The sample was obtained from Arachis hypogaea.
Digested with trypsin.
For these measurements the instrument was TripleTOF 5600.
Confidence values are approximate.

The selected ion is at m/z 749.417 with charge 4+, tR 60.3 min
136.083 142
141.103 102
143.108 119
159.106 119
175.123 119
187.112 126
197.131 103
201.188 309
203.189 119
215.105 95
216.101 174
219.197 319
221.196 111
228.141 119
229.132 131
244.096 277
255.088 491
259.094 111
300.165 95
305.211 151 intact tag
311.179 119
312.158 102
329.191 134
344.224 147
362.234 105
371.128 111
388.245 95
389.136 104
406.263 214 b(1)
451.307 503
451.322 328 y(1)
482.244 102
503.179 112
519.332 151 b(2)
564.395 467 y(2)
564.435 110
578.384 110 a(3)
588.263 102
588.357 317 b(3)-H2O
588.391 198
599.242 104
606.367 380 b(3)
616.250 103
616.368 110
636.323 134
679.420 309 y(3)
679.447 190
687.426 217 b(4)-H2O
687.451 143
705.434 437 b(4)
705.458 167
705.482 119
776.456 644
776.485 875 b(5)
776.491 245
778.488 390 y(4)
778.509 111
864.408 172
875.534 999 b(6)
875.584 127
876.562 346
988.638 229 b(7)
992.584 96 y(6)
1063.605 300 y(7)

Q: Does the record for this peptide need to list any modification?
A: Yes. On the peptide: an iTRAQ 8-plex tag on the N-terminus and an iTRAQ 8-plex tag on K23.

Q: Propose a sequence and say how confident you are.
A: [+304.2054]-TLSVAVINESGDINTIADVVDLK[+304.2054]
Match probability: 99%

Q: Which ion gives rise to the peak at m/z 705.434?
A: That's b(4) at m/z 705.434, in other words the first 4 residues (TLSV), charge 1+.